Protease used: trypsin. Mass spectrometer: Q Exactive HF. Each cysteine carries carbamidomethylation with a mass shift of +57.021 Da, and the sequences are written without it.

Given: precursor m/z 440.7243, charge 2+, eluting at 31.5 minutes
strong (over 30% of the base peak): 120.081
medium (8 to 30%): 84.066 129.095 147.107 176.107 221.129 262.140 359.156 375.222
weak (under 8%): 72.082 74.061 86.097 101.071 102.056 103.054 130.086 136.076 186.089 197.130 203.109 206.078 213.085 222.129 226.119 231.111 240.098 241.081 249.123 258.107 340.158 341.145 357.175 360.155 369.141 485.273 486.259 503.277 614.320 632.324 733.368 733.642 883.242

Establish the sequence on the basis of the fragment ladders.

Precursor at m/z 440.7243 and 2+, hence neutral mass 879.434 Da.

y ions: C-terminus first, starting mass water plus a proton (19.018):
y2 262.140: +243.122 = tentatively D + K, or R + S, order unknown
y3 375.222: +113.082 = L/I
y4 503.277: +128.055 = Q
y5 632.324: +129.047 = E
y6 733.368: +101.044 = T
How far from the last y ion to MH+? 147.07 = F

Combined: FTEQL<243.122>. These steps give only the mass of each gap. Each L may be isoleucine.

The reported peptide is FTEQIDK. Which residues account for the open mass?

DK weighs 243.122, for the gap of 243.122.
Whole peptide: calculated 879.434 Da, measured 879.434.

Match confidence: 0.99
Fragment assignments: 262.14 [y2], 375.22 [y3], 503.28 [y4], 632.32 [y5], 733.37 [y6], 249.12 [b2], 130.09 [y1-NH3], 485.27 [y4-H2O], 486.26 [y4-NH3], 614.32 [y5-H2O], 231.11 [b2-H2O], 360.16 [b3-H2O], 221.13 [a2], 240.10 [int. EQ-H2O], 258.11 [int. EQ], 341.15 [int. TEQ-H2O], 357.18 [int. QID], 359.16 [int. TEQ], 74.06 [immonium T], 86.10 [immonium L/I], 101.07 [immonium Q], 102.06 [immonium E], 120.08 [immonium F]